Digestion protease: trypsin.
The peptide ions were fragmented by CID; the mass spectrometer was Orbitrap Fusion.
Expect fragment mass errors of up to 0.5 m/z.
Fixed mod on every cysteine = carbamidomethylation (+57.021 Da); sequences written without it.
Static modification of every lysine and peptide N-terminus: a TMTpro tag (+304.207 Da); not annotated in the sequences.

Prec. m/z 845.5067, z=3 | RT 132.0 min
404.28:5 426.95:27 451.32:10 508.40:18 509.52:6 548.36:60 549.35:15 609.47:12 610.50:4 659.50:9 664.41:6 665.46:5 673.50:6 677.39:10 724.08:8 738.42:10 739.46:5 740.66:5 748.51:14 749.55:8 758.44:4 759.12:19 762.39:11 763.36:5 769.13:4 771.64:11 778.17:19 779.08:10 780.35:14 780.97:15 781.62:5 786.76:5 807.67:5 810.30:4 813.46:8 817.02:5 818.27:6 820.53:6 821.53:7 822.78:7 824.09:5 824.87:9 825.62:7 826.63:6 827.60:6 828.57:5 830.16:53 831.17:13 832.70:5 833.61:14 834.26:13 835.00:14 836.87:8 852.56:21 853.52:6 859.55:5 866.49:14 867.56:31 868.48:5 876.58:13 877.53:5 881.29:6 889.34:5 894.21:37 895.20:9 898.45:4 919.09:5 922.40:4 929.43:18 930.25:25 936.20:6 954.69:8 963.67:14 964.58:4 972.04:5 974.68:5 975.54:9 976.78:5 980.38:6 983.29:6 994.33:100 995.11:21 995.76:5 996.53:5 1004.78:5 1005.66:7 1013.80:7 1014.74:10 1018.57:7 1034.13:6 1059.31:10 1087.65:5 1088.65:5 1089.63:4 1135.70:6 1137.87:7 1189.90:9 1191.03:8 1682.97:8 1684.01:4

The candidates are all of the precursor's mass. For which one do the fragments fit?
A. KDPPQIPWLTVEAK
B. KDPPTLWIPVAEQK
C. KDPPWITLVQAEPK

Candidate C: KDPPWITLVQAEPK. Series b and y, matched ions: 6 for A, 10 for B and 18 for C.

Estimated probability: 0.99
Peak assignments:
451.32 y1+
548.36 y2+
677.39 y3+
748.51 y4+
876.58 y5+
975.54 y6+
1088.65 y7+
1189.90 y8+
1682.97 y12+
852.56 b2+
426.95 b2++
724.08 b7++
780.97 b8++
830.16 b9++
894.21 b10++
929.43 b11++
994.33 b12++
659.50 y3-H2O+
859.55 y5-NH3+
771.64 b8-H2O++
549.35 y2+ iso1
749.55 y4+ iso1
853.52 b2+ iso1
877.53 y5+ iso1
1191.03 y8+ iso1
1684.01 y12+ iso1